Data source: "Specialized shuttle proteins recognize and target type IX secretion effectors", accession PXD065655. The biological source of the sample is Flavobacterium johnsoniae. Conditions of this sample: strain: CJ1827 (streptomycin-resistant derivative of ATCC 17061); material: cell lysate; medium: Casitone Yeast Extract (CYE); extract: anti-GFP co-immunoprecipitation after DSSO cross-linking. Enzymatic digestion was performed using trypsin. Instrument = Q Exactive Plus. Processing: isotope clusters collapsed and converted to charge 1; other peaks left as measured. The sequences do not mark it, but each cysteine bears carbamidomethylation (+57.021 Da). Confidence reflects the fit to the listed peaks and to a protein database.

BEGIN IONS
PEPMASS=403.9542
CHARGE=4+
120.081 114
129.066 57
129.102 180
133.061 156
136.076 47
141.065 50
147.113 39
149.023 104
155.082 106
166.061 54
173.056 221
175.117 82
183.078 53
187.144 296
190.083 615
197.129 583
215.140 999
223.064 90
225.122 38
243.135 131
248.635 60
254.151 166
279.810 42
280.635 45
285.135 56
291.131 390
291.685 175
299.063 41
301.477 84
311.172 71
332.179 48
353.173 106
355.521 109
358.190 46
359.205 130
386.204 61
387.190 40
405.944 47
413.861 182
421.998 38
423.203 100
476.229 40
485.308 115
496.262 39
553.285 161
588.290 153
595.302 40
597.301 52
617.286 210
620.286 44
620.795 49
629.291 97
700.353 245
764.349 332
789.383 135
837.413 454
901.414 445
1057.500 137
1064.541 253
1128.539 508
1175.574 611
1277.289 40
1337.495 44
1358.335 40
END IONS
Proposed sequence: ELLEAGVHFGHM[Oxidation]TR (99%)
Modified residues: oxidation on M12
Elemental formula: C70H109N21O21S
Monoisotopic mass: 1611.7828 Da
Precursor error: +3.1 ppm
Explained intensity: 46%
Bonds covered: 10 of 13
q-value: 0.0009
Protein: Small ribosomal subunit protein uS2 (rpsB, A5FJG9)
Protein positions: 9-22
Measured neutral mass: 1611.788 Da
Residues whose order the peaks leave open: E1-L2, G6-V7, M12-T13
Interpreted peaks: 215.140 -> a2, 1128.539 -> y10, 837.413 -> y7-CH4SO, 901.414 -> y7, 764.349 -> y6, 1064.541 -> y10-CH4SO, 700.353 -> y6-CH4SO, 617.286 -> y5, 553.285 -> y5-CH4SO, 1057.500 -> y9, 243.135 -> b2, 359.205 -> y3-CH4SO, 120.081 -> imm(F), 353.173 -> y9^3+, 423.203 -> y3, 629.291 -> y11^2+, 175.117 -> y1, 248.635 -> y4-CH4SO^2+, 280.635 -> y4^2+, 620.286 -> y11-H2O^2+, 595.302 -> b6-H2O, 496.262 -> y4-CH4SO, 225.122 -> b2-H2O